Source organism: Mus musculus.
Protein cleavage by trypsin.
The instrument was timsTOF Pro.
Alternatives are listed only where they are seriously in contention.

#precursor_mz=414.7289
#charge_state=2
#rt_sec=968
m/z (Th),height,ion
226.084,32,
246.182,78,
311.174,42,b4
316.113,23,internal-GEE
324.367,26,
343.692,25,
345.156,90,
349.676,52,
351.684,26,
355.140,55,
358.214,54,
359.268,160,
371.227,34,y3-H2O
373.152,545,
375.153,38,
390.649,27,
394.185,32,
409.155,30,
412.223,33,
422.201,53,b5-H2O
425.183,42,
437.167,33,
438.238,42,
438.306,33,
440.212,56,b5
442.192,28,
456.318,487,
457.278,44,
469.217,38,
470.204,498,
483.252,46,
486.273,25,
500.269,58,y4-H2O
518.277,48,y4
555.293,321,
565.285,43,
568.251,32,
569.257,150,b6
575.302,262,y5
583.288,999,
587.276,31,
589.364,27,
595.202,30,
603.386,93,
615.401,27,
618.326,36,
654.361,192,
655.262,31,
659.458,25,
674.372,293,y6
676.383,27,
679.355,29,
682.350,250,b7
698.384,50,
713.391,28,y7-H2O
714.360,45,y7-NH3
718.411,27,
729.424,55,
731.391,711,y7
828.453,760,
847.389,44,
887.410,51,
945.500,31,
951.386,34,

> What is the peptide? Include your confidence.
PGVGEELK (99%)

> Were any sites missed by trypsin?
No missed cleavages.

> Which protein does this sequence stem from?
S-adenosylhomocysteine hydrolase-like protein 1 (Ahcyl1, Q80SW1), residues 10 to 17.

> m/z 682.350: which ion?
Peak at m/z 682.350, assigned b7: the first 7 residues (PGVGEEL), charge 1+.